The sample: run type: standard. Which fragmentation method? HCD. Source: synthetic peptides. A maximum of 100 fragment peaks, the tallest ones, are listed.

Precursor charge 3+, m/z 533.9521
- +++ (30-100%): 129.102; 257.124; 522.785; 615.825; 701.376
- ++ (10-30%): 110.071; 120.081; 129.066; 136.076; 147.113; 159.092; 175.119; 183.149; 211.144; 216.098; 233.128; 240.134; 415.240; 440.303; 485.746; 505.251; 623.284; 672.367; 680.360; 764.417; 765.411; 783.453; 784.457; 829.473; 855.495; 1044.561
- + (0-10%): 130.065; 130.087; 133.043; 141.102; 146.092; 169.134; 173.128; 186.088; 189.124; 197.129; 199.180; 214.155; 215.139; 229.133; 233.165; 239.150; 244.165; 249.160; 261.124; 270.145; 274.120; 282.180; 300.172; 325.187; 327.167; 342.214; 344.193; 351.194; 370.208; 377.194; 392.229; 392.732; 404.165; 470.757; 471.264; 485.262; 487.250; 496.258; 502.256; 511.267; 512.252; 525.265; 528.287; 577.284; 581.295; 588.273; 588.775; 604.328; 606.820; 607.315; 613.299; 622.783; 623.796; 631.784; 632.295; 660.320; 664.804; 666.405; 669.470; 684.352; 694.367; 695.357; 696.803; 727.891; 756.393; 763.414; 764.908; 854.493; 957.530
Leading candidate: AGQLWSQKPVQMAR, secure, 99%
PTMs: none; Monoisotopic mass: 1598.8351 Da; Explained intensity: 39%; Bonds covered: 12 of 13; Neutral mass: 1598.834 Da; Order taken from the database: M12-A13
Peak annotations: {"y1": 175.12, "y3": 377.19, "y4": 505.25, "y5": 604.33, "y6": 701.38, "y6++": 351.19, "y7": 829.47, "y7++": 415.24, "y8": 957.53, "y9": 1044.56, "y9++": 522.79, "y10++": 615.83, "y11++": 672.37, "y13++": 764.91, "b2": 129.07, "b3": 257.12, "b4": 370.21, "y6-NH3": 684.35, "y8-NH3++": 470.76, "y10-H2O++": 606.82, "y10-NH3++": 607.32, "y13-NH3++": 756.39, "a3": 229.13, "a4": 342.21, "int(PVQ)": 325.19, "int(SQK)": 344.19, "W immonium": 159.09}